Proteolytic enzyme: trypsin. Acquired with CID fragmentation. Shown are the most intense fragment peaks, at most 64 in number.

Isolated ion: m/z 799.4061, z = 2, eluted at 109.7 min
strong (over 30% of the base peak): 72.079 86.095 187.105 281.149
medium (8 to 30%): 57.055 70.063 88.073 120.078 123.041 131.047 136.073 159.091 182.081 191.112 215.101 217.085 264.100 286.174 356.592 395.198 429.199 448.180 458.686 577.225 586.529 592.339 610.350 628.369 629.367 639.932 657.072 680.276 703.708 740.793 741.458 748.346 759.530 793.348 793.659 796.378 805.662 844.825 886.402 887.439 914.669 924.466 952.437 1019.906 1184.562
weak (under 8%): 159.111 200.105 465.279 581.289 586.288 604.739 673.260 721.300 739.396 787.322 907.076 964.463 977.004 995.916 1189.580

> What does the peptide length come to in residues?
The peptide is 14 residues long.

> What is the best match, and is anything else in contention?
1. SVVQTLLEQGFDVY: 99%

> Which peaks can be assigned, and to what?
72.079 is Imm-V; 187.105 is b2; 86.095 is Imm-L/I; 281.149 is y2; 182.081 is y1; 286.174 is b3; 136.073 is Imm-Y; 610.350 is b6-H2O; 448.180 is internal-QGFD; 120.078 is Imm-F; 741.458 is b7; 1184.562 is y10; 952.437 is y8-H2O; 215.101 is internal-DV; 628.369 is b6; 159.111 is a2

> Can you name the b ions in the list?
b2, b3, b6 and b7.

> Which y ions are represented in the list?
y1, y2 and y10.